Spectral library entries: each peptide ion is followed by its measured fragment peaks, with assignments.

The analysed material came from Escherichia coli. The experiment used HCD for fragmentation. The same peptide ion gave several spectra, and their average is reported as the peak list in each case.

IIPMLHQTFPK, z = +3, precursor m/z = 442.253
101.071 = 0.099 = Imm-Q / 102.055 = 0.110 / 104.053 = 0.051 = Imm-M / 110.072 = 0.383 = Imm-H / 120.081 = 0.401 = Imm-F /
127.050 = 0.084 / 129.066 = 0.090 / 129.102 = 0.296 = y1-H2O / 130.086 = 0.137 = y1-NH3 / 136.076 = 0.147 /
143.118 = 0.076 / 145.061 = 0.067 / 147.044 = 0.042 / 147.113 = 0.249 = y1 / 153.102 = 0.230 /
157.134 = 0.039 / 171.076 = 0.156 / 171.113 = 0.043 / 171.149 = 0.040 / 173.056 = 0.051 /
173.128 = 0.144 / 175.119 = 0.154 / 177.102 = 0.054 / 183.149 = 0.081 / 185.165 = 0.200 /
187.144 = 0.125 / 189.087 = 0.141 / 197.128 = 0.075 / 199.181 = 1.000 = a2 / 201.106 = 0.262 = int. PM-CO /
201.124 = 0.224 / 203.102 = 0.088 / 213.160 = 0.089 / 215.139 = 0.115 / 217.082 = 0.156 /
217.136 = 0.042 / 218.150 = 0.049 / 223.155 = 0.041 = int. LH-CO / 226.155 = 0.106 = y2-H2O / 227.176 = 0.207 = b2 /
229.100 = 0.230 = int. PM / 229.119 = 0.052 / 243.134 = 0.047 / 244.165 = 0.406 = y2 / 251.150 = 0.074 = int. LH /
266.125 = 0.051 = int. HQ / 379.204 = 0.092 = y6++ / 391.234 = 0.045 = y3 / 435.745 = 0.044 = y7++ / 479.245 = 0.043 = int. PMLH /
492.286 = 0.051 = y4 / 501.266 = 0.051 = y8++ / 514.241 = 0.037 = int. HQTF / 549.792 = 0.156 = y9++ / 599.320 = 0.113 /
608.304 = 0.063 / 609.315 = 0.057 / 620.339 = 0.082 = y5 / 627.325 = 0.039 / 656.411 = 0.170 /
658.416 = 0.122 / 757.398 = 0.140 = y6 / 870.484 = 0.111 = y7 / 1001.524 = 0.051 = y8
Conf.: very high